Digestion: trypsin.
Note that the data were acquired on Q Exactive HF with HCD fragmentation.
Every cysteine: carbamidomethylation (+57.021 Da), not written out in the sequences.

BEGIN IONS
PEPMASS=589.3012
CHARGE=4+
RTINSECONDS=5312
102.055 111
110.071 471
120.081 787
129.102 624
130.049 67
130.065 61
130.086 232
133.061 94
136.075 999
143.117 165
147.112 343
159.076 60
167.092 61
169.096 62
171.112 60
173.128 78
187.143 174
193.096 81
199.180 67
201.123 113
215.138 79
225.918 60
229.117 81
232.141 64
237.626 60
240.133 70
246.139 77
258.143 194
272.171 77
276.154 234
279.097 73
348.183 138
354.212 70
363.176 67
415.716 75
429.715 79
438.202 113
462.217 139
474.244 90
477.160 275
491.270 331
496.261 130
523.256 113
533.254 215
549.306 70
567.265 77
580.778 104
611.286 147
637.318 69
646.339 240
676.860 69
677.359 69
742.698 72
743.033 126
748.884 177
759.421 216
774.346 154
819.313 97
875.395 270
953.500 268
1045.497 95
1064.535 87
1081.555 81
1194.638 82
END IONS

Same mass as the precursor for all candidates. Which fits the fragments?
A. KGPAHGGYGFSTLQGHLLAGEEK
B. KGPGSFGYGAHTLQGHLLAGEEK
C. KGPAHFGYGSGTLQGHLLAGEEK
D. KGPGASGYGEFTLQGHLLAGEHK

C, namely KGPAHFGYGSGTLQGHLLAGEEK. Matched b and y ions: 15 for A, 12 for B, 19 for C and 2 for D.

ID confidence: very strong
Fragment assignments:
102.055 imm(E)
110.071 imm(H)
120.081 imm(F)
129.102 y1-H2O
130.086 y1-NH3
136.075 imm(Y)
147.112 y1
159.076 int GT
169.096 b2-NH3
187.143 int TL-CO
215.138 int TL
237.626 b5-NH3^2
246.139 b5^2
258.143 y2-H2O
276.154 y2
348.183 b7^2
354.212 b4
363.176 int GPAH
429.715 b8^2
462.217 y4
474.244 b5-NH3
491.270 b5
533.254 y5
580.778 b12^2
637.318 b13^2
646.339 y6
676.860 y13^2
677.359 y13^2 M+1
742.698 y22^3
743.033 y22^3 M+1
748.884 y15^2
759.421 y7
953.500 y9
1064.535 y10-NH3
1081.555 y10
1194.638 y11